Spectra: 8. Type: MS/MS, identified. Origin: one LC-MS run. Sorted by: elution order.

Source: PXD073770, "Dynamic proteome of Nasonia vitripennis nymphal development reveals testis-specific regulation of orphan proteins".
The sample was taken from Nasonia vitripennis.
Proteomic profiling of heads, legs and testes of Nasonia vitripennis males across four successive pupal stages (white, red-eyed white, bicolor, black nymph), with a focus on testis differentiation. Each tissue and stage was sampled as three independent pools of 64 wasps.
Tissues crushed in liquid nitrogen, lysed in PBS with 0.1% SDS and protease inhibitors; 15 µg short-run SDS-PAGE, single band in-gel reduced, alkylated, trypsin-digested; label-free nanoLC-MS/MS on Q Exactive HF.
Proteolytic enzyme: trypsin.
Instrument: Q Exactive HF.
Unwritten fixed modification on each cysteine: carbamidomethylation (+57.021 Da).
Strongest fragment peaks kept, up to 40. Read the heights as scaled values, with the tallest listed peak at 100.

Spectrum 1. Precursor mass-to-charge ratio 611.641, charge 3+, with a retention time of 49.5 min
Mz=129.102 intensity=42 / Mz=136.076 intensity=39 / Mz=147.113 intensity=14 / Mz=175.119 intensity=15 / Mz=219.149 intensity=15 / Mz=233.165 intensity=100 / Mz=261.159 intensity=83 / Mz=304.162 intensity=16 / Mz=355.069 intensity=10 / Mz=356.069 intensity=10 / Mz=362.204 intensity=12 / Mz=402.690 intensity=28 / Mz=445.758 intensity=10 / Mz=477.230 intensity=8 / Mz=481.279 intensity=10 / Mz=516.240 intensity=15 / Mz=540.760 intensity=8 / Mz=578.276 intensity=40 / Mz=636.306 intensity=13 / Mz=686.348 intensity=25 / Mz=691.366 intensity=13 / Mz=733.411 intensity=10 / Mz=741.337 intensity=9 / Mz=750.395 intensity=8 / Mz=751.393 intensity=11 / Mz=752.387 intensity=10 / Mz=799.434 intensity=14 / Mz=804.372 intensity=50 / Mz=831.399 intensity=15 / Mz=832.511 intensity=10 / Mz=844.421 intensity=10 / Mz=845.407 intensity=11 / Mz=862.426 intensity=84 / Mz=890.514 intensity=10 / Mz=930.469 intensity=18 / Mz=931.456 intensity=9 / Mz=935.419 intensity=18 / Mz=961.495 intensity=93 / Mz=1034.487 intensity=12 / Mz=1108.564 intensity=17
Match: THPNVEEAGVIGIPDER (0.90)
Modified residues: none | Molecular formula: C78H125N23O28 | Calculated mass: 1831.9064 Da | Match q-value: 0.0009
Peak identities:
Mz=129.102 intensity=42 ann=n/a / Mz=136.076 intensity=39 ann=n/a / Mz=147.113 intensity=14 ann=n/a / Mz=175.119 intensity=15 ann=y1 / Mz=219.149 intensity=15 ann=n/a / Mz=233.165 intensity=100 ann=n/a / Mz=261.159 intensity=83 ann=n/a / Mz=304.162 intensity=16 ann=y2 / Mz=355.069 intensity=10 ann=n/a / Mz=356.069 intensity=10 ann=n/a / Mz=362.204 intensity=12 ann=n/a / Mz=402.690 intensity=28 ann=n/a / Mz=445.758 intensity=10 ann=n/a / Mz=477.230 intensity=8 ann=n/a / Mz=481.279 intensity=10 ann=n/a / Mz=516.240 intensity=15 ann=y4 / Mz=540.760 intensity=8 ann=n/a / Mz=578.276 intensity=40 ann=n/a / Mz=636.306 intensity=13 ann=n/a / Mz=686.348 intensity=25 ann=y6 / Mz=691.366 intensity=13 ann=n/a / Mz=733.411 intensity=10 ann=n/a / Mz=741.337 intensity=9 ann=n/a / Mz=750.395 intensity=8 ann=n/a / Mz=751.393 intensity=11 ann=n/a / Mz=752.387 intensity=10 ann=n/a / Mz=799.434 intensity=14 ann=y7 / Mz=804.372 intensity=50 ann=n/a / Mz=831.399 intensity=15 ann=n/a / Mz=832.511 intensity=10 ann=n/a / Mz=844.421 intensity=10 ann=n/a / Mz=845.407 intensity=11 ann=n/a / Mz=862.426 intensity=84 ann=n/a / Mz=890.514 intensity=10 ann=n/a / Mz=930.469 intensity=18 ann=n/a / Mz=931.456 intensity=9 ann=n/a / Mz=935.419 intensity=18 ann=b9 / Mz=961.495 intensity=93 ann=n/a / Mz=1034.487 intensity=12 ann=b10 / Mz=1108.564 intensity=17 ann=n/a
Apparently also in the isolation window: IFVGNLTDNTK (2+), giving 147.113 y1, 261.159 b2, 362.204 y3, 477.230 y4, 578.276 y5, 691.366 y6, 862.426 y8, 961.495 y9, 1108.564 y10

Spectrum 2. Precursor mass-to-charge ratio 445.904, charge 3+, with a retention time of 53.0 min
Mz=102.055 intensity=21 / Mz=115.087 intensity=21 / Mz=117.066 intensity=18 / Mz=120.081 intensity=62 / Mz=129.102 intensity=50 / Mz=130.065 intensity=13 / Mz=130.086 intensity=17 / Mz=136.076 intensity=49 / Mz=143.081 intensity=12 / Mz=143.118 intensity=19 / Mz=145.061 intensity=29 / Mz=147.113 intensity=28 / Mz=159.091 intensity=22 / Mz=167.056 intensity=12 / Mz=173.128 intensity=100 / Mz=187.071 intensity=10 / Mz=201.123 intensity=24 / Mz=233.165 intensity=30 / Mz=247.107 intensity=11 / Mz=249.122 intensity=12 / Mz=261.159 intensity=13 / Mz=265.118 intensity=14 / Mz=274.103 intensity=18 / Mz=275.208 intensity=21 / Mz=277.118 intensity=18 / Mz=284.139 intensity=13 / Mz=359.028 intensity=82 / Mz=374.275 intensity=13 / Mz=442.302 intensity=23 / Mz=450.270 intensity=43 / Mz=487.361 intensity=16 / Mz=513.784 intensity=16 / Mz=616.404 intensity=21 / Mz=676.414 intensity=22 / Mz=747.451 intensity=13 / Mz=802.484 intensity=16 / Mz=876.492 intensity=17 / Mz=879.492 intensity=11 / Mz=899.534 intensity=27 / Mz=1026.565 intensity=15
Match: SGEYPWEIVKK (0.99)
Modified residues: none | Molecular formula: C63H94N14O18 | Calculated mass: 1334.6871 Da | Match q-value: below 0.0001
Peak identities:
Mz=102.055 intensity=21 ann=immonium E / Mz=115.087 intensity=21 ann=n/a / Mz=117.066 intensity=18 ann=a2 / Mz=120.081 intensity=62 ann=n/a / Mz=129.102 intensity=50 ann=y1-H2O / Mz=130.065 intensity=13 ann=n/a / Mz=130.086 intensity=17 ann=y1-NH3 / Mz=136.076 intensity=49 ann=immonium Y / Mz=143.081 intensity=12 ann=n/a / Mz=143.118 intensity=19 ann=n/a / Mz=145.061 intensity=29 ann=b2 / Mz=147.113 intensity=28 ann=y1 / Mz=159.091 intensity=22 ann=immonium W / Mz=167.056 intensity=12 ann=n/a / Mz=173.128 intensity=100 ann=n/a / Mz=187.071 intensity=10 ann=n/a / Mz=201.123 intensity=24 ann=n/a / Mz=233.165 intensity=30 ann=n/a / Mz=247.107 intensity=11 ann=n/a / Mz=249.122 intensity=12 ann=n/a / Mz=261.159 intensity=13 ann=n/a / Mz=265.118 intensity=14 ann=n/a / Mz=274.103 intensity=18 ann=b3 / Mz=275.208 intensity=21 ann=y2 / Mz=277.118 intensity=18 ann=n/a / Mz=284.139 intensity=13 ann=n/a / Mz=359.028 intensity=82 ann=n/a / Mz=374.275 intensity=13 ann=y3 / Mz=442.302 intensity=23 ann=n/a / Mz=450.270 intensity=43 ann=y7++ / Mz=487.361 intensity=16 ann=y4 / Mz=513.784 intensity=16 ann=n/a / Mz=616.404 intensity=21 ann=y5 / Mz=676.414 intensity=22 ann=n/a / Mz=747.451 intensity=13 ann=n/a / Mz=802.484 intensity=16 ann=y6 / Mz=876.492 intensity=17 ann=n/a / Mz=879.492 intensity=11 ann=n/a / Mz=899.534 intensity=27 ann=y7 / Mz=1026.565 intensity=15 ann=n/a
Apparently also in the isolation window: SIIFEAPHPVVK (3+), giving 201.123 b2, 442.302 y4, 676.414 y6, 747.451 y7, 876.492 y8

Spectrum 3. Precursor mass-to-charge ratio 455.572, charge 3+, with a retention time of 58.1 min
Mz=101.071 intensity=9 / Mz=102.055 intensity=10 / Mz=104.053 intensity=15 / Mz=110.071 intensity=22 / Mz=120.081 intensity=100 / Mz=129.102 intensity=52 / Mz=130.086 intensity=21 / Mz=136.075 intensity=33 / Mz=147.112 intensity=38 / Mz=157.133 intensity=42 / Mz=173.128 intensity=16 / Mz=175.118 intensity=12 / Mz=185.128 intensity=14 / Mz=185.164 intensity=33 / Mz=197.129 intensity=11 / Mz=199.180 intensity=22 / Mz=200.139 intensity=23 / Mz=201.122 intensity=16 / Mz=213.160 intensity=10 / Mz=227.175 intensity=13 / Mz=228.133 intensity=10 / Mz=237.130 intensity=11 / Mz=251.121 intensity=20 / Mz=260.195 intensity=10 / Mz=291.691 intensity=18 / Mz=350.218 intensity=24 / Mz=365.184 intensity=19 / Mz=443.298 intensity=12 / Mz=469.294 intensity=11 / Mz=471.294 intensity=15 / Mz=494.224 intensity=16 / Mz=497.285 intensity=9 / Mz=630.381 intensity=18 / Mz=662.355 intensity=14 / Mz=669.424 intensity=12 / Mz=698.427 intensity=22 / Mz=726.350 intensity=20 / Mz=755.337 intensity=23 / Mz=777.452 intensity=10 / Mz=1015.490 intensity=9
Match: IVHFIGGFESMK (0.99)
Modified residues: none | Molecular formula: C64H97N15O16S | Calculated mass: 1363.6958 Da | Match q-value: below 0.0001
Peak identities:
Mz=101.071 intensity=9 ann=n/a / Mz=102.055 intensity=10 ann=immonium E / Mz=104.053 intensity=15 ann=immonium M / Mz=110.071 intensity=22 ann=immonium H / Mz=120.081 intensity=100 ann=immonium F / Mz=129.102 intensity=52 ann=y1-H2O / Mz=130.086 intensity=21 ann=y1-NH3 / Mz=136.075 intensity=33 ann=n/a / Mz=147.112 intensity=38 ann=y1 / Mz=157.133 intensity=42 ann=n/a / Mz=173.128 intensity=16 ann=n/a / Mz=175.118 intensity=12 ann=n/a / Mz=185.128 intensity=14 ann=n/a / Mz=185.164 intensity=33 ann=a2 / Mz=197.129 intensity=11 ann=n/a / Mz=199.180 intensity=22 ann=n/a / Mz=200.139 intensity=23 ann=n/a / Mz=201.122 intensity=16 ann=n/a / Mz=213.160 intensity=10 ann=b2 / Mz=227.175 intensity=13 ann=n/a / Mz=228.133 intensity=10 ann=int(IGG) / Mz=237.130 intensity=11 ann=n/a / Mz=251.121 intensity=20 ann=n/a / Mz=260.195 intensity=10 ann=n/a / Mz=291.691 intensity=18 ann=n/a / Mz=350.218 intensity=24 ann=b3 / Mz=365.184 intensity=19 ann=y3 / Mz=443.298 intensity=12 ann=n/a / Mz=469.294 intensity=11 ann=a4 / Mz=471.294 intensity=15 ann=n/a / Mz=494.224 intensity=16 ann=y4 / Mz=497.285 intensity=9 ann=b4 / Mz=630.381 intensity=18 ann=n/a / Mz=662.355 intensity=14 ann=n/a / Mz=669.424 intensity=12 ann=n/a / Mz=698.427 intensity=22 ann=n/a / Mz=726.350 intensity=20 ann=n/a / Mz=755.337 intensity=23 ann=y7 / Mz=777.452 intensity=10 ann=n/a / Mz=1015.490 intensity=9 ann=y9

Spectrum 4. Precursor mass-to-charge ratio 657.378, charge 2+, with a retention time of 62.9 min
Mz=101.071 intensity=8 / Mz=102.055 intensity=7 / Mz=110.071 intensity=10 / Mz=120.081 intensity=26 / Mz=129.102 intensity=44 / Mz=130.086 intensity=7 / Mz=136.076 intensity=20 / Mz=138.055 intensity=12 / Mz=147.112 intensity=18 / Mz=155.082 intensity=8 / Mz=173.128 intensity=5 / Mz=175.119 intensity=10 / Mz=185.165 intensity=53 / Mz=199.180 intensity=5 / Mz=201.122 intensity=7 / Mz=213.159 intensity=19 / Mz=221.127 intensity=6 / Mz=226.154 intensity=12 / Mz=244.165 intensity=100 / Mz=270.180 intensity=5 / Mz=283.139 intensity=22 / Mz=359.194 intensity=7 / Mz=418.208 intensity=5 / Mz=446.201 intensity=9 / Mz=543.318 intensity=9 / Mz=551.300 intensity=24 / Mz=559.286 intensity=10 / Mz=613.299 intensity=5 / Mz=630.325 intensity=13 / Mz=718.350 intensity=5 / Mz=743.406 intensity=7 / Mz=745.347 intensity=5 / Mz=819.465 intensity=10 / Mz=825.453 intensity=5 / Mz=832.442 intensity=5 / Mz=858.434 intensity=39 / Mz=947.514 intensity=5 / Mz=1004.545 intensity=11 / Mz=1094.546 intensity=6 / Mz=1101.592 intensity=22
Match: IVPGQYLAIDPK (0.99)
Modified residues: none | Molecular formula: C62H100N14O17 | Calculated mass: 1312.7391 Da | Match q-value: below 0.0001
Peak identities:
Mz=101.071 intensity=8 ann=immonium Q / Mz=102.055 intensity=7 ann=n/a / Mz=110.071 intensity=10 ann=n/a / Mz=120.081 intensity=26 ann=n/a / Mz=129.102 intensity=44 ann=y1-H2O / Mz=130.086 intensity=7 ann=y1-NH3 / Mz=136.076 intensity=20 ann=immonium Y / Mz=138.055 intensity=12 ann=n/a / Mz=147.112 intensity=18 ann=y1 / Mz=155.082 intensity=8 ann=int(PG) / Mz=173.128 intensity=5 ann=n/a / Mz=175.119 intensity=10 ann=n/a / Mz=185.165 intensity=53 ann=a2 / Mz=199.180 intensity=5 ann=n/a / Mz=201.122 intensity=7 ann=n/a / Mz=213.159 intensity=19 ann=b2 / Mz=221.127 intensity=6 ann=n/a / Mz=226.154 intensity=12 ann=y2-H2O / Mz=244.165 intensity=100 ann=y2 / Mz=270.180 intensity=5 ann=n/a / Mz=283.139 intensity=22 ann=int(PGQ) / Mz=359.194 intensity=7 ann=y3 / Mz=418.208 intensity=5 ann=n/a / Mz=446.201 intensity=9 ann=int(PGQY) / Mz=543.318 intensity=9 ann=y5 / Mz=551.300 intensity=24 ann=y10++ / Mz=559.286 intensity=10 ann=int(PGQYL) / Mz=613.299 intensity=5 ann=n/a / Mz=630.325 intensity=13 ann=int(PGQYLA) / Mz=718.350 intensity=5 ann=n/a / Mz=743.406 intensity=7 ann=n/a / Mz=745.347 intensity=5 ann=n/a / Mz=819.465 intensity=10 ann=y7 / Mz=825.453 intensity=5 ann=b8-NH3 / Mz=832.442 intensity=5 ann=n/a / Mz=858.434 intensity=39 ann=n/a / Mz=947.514 intensity=5 ann=y8 / Mz=1004.545 intensity=11 ann=y9 / Mz=1094.546 intensity=6 ann=n/a / Mz=1101.592 intensity=22 ann=y10

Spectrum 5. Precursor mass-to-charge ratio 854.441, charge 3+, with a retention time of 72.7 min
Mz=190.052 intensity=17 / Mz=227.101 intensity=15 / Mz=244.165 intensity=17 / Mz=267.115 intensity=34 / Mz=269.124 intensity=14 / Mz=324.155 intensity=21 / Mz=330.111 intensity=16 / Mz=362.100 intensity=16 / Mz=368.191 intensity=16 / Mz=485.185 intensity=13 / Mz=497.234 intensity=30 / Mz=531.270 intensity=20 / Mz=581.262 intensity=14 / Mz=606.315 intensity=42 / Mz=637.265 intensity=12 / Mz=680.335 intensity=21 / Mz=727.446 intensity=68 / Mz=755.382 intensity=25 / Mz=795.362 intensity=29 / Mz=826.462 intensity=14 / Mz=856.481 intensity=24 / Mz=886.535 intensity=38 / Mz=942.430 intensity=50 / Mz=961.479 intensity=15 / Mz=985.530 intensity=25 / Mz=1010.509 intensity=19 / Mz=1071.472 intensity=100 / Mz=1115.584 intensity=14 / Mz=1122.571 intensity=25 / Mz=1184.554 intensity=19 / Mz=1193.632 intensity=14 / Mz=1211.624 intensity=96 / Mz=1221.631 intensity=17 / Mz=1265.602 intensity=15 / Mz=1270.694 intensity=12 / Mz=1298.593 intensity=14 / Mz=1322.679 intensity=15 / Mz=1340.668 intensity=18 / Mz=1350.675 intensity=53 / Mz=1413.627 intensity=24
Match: RPDSWIVPGGGVEPEEEPAVTALR (0.90)
Modified residues: none | Molecular formula: C113H177N31O37 | Calculated mass: 2560.2922 Da | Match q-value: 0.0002
Peak identities:
Mz=190.052 intensity=17 ann=n/a / Mz=227.101 intensity=15 ann=n/a / Mz=244.165 intensity=17 ann=n/a / Mz=267.115 intensity=34 ann=n/a / Mz=269.124 intensity=14 ann=int(PGGG) / Mz=324.155 intensity=21 ann=n/a / Mz=330.111 intensity=16 ann=n/a / Mz=362.100 intensity=16 ann=n/a / Mz=368.191 intensity=16 ann=int(PGGGV) / Mz=485.185 intensity=13 ann=int(EPEE) / Mz=497.234 intensity=30 ann=int(PGGGVE) / Mz=531.270 intensity=20 ann=n/a / Mz=581.262 intensity=14 ann=n/a / Mz=606.315 intensity=42 ann=y11++ / Mz=637.265 intensity=12 ann=n/a / Mz=680.335 intensity=21 ann=n/a / Mz=727.446 intensity=68 ann=y7 / Mz=755.382 intensity=25 ann=b6 / Mz=795.362 intensity=29 ann=n/a / Mz=826.462 intensity=14 ann=n/a / Mz=856.481 intensity=24 ann=y8 / Mz=886.535 intensity=38 ann=n/a / Mz=942.430 intensity=50 ann=n/a / Mz=961.479 intensity=15 ann=n/a / Mz=985.530 intensity=25 ann=y9 / Mz=1010.509 intensity=19 ann=n/a / Mz=1071.472 intensity=100 ann=n/a / Mz=1115.584 intensity=14 ann=n/a / Mz=1122.571 intensity=25 ann=b11 / Mz=1184.554 intensity=19 ann=n/a / Mz=1193.632 intensity=14 ann=a12 / Mz=1211.624 intensity=96 ann=y11 / Mz=1221.631 intensity=17 ann=b12 / Mz=1265.602 intensity=15 ann=n/a / Mz=1270.694 intensity=12 ann=n/a / Mz=1298.593 intensity=14 ann=n/a / Mz=1322.679 intensity=15 ann=a13 / Mz=1340.668 intensity=18 ann=y12 / Mz=1350.675 intensity=53 ann=b13 / Mz=1413.627 intensity=24 ann=n/a
Apparently also in the isolation window: MYDNIEFDVNEYR (2+), giving 581.262 y4, 637.265 b5, 680.335 y5, 795.362 y6, 942.430 y7, 1071.472 y8, 1184.554 y9, 1298.593 y10, 1413.627 y11

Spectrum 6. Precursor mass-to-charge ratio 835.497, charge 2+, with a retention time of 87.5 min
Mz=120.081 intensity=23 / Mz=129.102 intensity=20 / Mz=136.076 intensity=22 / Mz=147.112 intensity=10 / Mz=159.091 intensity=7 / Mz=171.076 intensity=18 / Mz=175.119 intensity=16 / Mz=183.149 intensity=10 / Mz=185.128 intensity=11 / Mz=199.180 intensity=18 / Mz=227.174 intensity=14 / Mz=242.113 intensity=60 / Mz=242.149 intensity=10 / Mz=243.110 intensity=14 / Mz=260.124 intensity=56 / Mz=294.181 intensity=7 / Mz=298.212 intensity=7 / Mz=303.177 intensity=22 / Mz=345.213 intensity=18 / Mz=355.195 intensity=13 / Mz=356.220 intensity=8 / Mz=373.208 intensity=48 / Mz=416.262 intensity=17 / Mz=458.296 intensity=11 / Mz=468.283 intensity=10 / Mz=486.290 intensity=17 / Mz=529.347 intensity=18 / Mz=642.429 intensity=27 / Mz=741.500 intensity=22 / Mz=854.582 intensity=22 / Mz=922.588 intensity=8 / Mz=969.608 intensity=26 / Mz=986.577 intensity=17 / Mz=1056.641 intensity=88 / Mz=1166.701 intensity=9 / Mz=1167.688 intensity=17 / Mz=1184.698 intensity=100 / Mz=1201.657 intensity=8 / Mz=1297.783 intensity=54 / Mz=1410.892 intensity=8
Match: STALLQSDLVLLLGAR (0.99)
Modified residues: none | Molecular formula: C74H132N20O23 | Calculated mass: 1668.9774 Da | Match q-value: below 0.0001
Peak identities:
Mz=120.081 intensity=23 ann=n/a / Mz=129.102 intensity=20 ann=n/a / Mz=136.076 intensity=22 ann=n/a / Mz=147.112 intensity=10 ann=n/a / Mz=159.091 intensity=7 ann=n/a / Mz=171.076 intensity=18 ann=b2-H2O / Mz=175.119 intensity=16 ann=y1 / Mz=183.149 intensity=10 ann=n/a / Mz=185.128 intensity=11 ann=int(AL) / Mz=199.180 intensity=18 ann=int(LL-CO) / Mz=227.174 intensity=14 ann=int(LL) / Mz=242.113 intensity=60 ann=b3-H2O / Mz=242.149 intensity=10 ann=int(LQ) / Mz=243.110 intensity=14 ann=n/a / Mz=260.124 intensity=56 ann=b3 / Mz=294.181 intensity=7 ann=n/a / Mz=298.212 intensity=7 ann=int(ALL) / Mz=303.177 intensity=22 ann=y3 / Mz=345.213 intensity=18 ann=a4 / Mz=355.195 intensity=13 ann=b4-H2O / Mz=356.220 intensity=8 ann=n/a / Mz=373.208 intensity=48 ann=b4 / Mz=416.262 intensity=17 ann=y4 / Mz=458.296 intensity=11 ann=a5 / Mz=468.283 intensity=10 ann=b5-H2O / Mz=486.290 intensity=17 ann=b5 / Mz=529.347 intensity=18 ann=y5 / Mz=642.429 intensity=27 ann=y6 / Mz=741.500 intensity=22 ann=y7 / Mz=854.582 intensity=22 ann=y8 / Mz=922.588 intensity=8 ann=n/a / Mz=969.608 intensity=26 ann=y9 / Mz=986.577 intensity=17 ann=n/a / Mz=1056.641 intensity=88 ann=y10 / Mz=1166.701 intensity=9 ann=n/a / Mz=1167.688 intensity=17 ann=n/a / Mz=1184.698 intensity=100 ann=y11 / Mz=1201.657 intensity=8 ann=n/a / Mz=1297.783 intensity=54 ann=y12 / Mz=1410.892 intensity=8 ann=n/a

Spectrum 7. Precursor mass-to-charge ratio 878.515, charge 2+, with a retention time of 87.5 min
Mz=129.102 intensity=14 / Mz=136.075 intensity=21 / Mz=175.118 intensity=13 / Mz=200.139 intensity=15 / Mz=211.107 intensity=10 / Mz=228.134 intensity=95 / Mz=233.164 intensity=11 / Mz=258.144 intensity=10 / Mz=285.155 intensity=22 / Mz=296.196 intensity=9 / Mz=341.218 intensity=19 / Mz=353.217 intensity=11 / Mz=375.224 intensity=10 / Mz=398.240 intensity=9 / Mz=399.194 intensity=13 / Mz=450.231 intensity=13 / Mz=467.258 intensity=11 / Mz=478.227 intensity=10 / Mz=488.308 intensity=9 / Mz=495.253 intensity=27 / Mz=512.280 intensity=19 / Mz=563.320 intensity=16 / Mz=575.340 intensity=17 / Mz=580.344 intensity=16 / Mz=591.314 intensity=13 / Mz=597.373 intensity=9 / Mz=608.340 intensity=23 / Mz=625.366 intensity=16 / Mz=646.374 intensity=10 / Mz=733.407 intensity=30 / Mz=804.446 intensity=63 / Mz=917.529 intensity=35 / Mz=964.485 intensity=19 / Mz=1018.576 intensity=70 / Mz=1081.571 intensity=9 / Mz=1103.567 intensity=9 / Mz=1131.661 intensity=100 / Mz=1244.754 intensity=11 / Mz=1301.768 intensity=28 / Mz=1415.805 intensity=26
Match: INLNGILTIASASLVEK (0.99)
Modified residues: none | Molecular formula: C78H138N20O25 | Calculated mass: 1755.0142 Da | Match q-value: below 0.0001
Peak identities:
Mz=129.102 intensity=14 ann=y1-H2O / Mz=136.075 intensity=21 ann=n/a / Mz=175.118 intensity=13 ann=n/a / Mz=200.139 intensity=15 ann=a2 / Mz=211.107 intensity=10 ann=b2-NH3 / Mz=228.134 intensity=95 ann=b2 / Mz=233.164 intensity=11 ann=n/a / Mz=258.144 intensity=10 ann=y2-H2O / Mz=285.155 intensity=22 ann=int(LNG) / Mz=296.196 intensity=9 ann=n/a / Mz=341.218 intensity=19 ann=b3 / Mz=353.217 intensity=11 ann=n/a / Mz=375.224 intensity=10 ann=y3 / Mz=398.240 intensity=9 ann=int(LNGI) / Mz=399.194 intensity=13 ann=n/a / Mz=450.231 intensity=13 ann=n/a / Mz=467.258 intensity=11 ann=n/a / Mz=478.227 intensity=10 ann=n/a / Mz=488.308 intensity=9 ann=y4 / Mz=495.253 intensity=27 ann=b5-NH3 / Mz=512.280 intensity=19 ann=b5 / Mz=563.320 intensity=16 ann=n/a / Mz=575.340 intensity=17 ann=y5 / Mz=580.344 intensity=16 ann=n/a / Mz=591.314 intensity=13 ann=n/a / Mz=597.373 intensity=9 ann=a6 / Mz=608.340 intensity=23 ann=b6-NH3 / Mz=625.366 intensity=16 ann=b6 / Mz=646.374 intensity=10 ann=y6 / Mz=733.407 intensity=30 ann=y7 / Mz=804.446 intensity=63 ann=y8 / Mz=917.529 intensity=35 ann=y9 / Mz=964.485 intensity=19 ann=n/a / Mz=1018.576 intensity=70 ann=y10 / Mz=1081.571 intensity=9 ann=n/a / Mz=1103.567 intensity=9 ann=n/a / Mz=1131.661 intensity=100 ann=y11 / Mz=1244.754 intensity=11 ann=y12 / Mz=1301.768 intensity=28 ann=y13 / Mz=1415.805 intensity=26 ann=y14

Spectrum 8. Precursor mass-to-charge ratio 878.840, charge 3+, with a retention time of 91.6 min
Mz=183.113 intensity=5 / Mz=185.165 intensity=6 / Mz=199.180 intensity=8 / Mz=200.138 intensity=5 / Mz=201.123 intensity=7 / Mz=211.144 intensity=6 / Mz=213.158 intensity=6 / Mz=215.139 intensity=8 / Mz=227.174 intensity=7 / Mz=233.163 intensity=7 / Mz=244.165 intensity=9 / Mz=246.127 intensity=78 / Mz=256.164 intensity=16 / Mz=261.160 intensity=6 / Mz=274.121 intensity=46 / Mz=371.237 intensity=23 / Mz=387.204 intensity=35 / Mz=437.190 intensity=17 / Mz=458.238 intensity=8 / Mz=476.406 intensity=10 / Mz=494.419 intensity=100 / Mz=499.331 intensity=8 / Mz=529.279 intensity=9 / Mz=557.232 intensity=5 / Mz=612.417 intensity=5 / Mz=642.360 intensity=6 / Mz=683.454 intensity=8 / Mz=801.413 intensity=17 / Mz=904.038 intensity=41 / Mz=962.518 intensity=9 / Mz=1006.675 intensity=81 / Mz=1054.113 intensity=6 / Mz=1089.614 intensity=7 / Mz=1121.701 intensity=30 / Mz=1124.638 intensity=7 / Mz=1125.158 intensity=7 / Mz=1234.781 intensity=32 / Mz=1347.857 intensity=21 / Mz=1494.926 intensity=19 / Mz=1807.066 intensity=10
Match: CILAALADPNTFLLDPLLALKPVR (0.99)
Modified residues: only the fixed ones | Molecular formula: C122H204N30O32S | Calculated mass: 2633.4979 Da | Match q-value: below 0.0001
Peak identities:
Mz=183.113 intensity=5 ann=n/a / Mz=185.165 intensity=6 ann=n/a / Mz=199.180 intensity=8 ann=int(IL-CO) / Mz=200.138 intensity=5 ann=n/a / Mz=201.123 intensity=7 ann=n/a / Mz=211.144 intensity=6 ann=int(PL) / Mz=213.158 intensity=6 ann=n/a / Mz=215.139 intensity=8 ann=n/a / Mz=227.174 intensity=7 ann=int(IL) / Mz=233.163 intensity=7 ann=int(FL-CO) / Mz=244.165 intensity=9 ann=n/a / Mz=246.127 intensity=78 ann=a2 / Mz=256.164 intensity=16 ann=int(LAA) / Mz=261.160 intensity=6 ann=int(FL) / Mz=274.121 intensity=46 ann=b2 / Mz=371.237 intensity=23 ann=y3 / Mz=387.204 intensity=35 ann=b3 / Mz=437.190 intensity=17 ann=n/a / Mz=458.238 intensity=8 ann=b4 / Mz=476.406 intensity=10 ann=n/a / Mz=494.419 intensity=100 ann=n/a / Mz=499.331 intensity=8 ann=y4 / Mz=529.279 intensity=9 ann=b5 / Mz=557.232 intensity=5 ann=n/a / Mz=612.417 intensity=5 ann=y5 / Mz=642.360 intensity=6 ann=b6 / Mz=683.454 intensity=8 ann=y6 / Mz=801.413 intensity=17 ann=n/a / Mz=904.038 intensity=41 ann=y16++ / Mz=962.518 intensity=9 ann=n/a / Mz=1006.675 intensity=81 ann=y9 / Mz=1054.113 intensity=6 ann=n/a / Mz=1089.614 intensity=7 ann=n/a / Mz=1121.701 intensity=30 ann=y10 / Mz=1124.638 intensity=7 ann=y21++ / Mz=1125.158 intensity=7 ann=n/a / Mz=1234.781 intensity=32 ann=y11 / Mz=1347.857 intensity=21 ann=y12 / Mz=1494.926 intensity=19 ann=y13 / Mz=1807.066 intensity=10 ann=y16